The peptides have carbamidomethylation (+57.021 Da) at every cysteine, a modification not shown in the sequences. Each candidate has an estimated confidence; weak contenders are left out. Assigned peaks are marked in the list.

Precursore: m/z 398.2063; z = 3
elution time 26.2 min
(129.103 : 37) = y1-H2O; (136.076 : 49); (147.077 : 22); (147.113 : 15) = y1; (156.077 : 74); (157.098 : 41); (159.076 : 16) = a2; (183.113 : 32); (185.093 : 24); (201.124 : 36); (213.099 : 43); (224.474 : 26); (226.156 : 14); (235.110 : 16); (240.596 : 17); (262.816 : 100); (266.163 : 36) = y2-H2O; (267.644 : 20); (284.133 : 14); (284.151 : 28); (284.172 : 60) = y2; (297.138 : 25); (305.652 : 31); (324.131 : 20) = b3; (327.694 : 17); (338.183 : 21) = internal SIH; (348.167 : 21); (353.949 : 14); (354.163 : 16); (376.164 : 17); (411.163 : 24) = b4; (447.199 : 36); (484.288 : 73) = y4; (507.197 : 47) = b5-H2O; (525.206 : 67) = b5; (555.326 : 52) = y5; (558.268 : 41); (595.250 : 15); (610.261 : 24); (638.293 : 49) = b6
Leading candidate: DAHSNLASIHK
Est. probability: 0.99
Elemental formula: C50H81N17O17 | Monoisotopic mass: 1191.5996 Da | Precursor error: -2.1 ppm | Matched intensity: 39% | Backbone bonds with an ion: 7 of 10 | Protein: protein O-GlcNAc transferase (LOC113498372, A0A7E5W1N0) | Organism: Trichoplusia ni | Observed mass: 1191.597 Da

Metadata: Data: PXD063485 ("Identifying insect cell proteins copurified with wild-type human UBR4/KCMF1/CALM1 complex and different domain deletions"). The sample is from Trichoplusia ni. Peptides were generated by digestion with Asp-N. Instrument and fragmentation method: Orbitrap Exploris 480, HCD.